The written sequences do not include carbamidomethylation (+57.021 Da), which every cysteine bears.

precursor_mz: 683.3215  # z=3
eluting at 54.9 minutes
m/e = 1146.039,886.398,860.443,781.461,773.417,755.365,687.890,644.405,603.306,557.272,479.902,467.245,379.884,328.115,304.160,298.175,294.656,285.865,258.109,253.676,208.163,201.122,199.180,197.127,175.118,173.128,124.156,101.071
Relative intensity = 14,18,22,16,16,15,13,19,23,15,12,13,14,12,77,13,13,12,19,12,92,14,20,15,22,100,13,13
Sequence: KPDDVEAMSSQSGLALDER
Assignment confidence: 90%
Molecular formula: C83H138N24O34S
Backbone bonds with an ion: 6 of 18
Protein: Microtubule associated protein 1B (MAP1B, A0ABI7Y8G7)
Protein positions: 1479-1497
Measured neutral mass: 2046.943 Da
Stretches of unproven order: K1-M8, S9-Q11, G13-L14, A15-D17
Peak annotations: 101.071 imm Q | 175.118 y1 | 304.160 y2 | 328.115 internal-PDD | 603.306 y5 | 773.417 y7 | 860.443 y8 | 886.398 b8

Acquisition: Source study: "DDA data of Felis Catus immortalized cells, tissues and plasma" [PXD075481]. Species sampled: Felis catus. Conditions of this sample: material: brain tissue; health: healthy. Digestion was done with trypsin. Mass spectrometer Q Exactive HF, fragmentation HCD.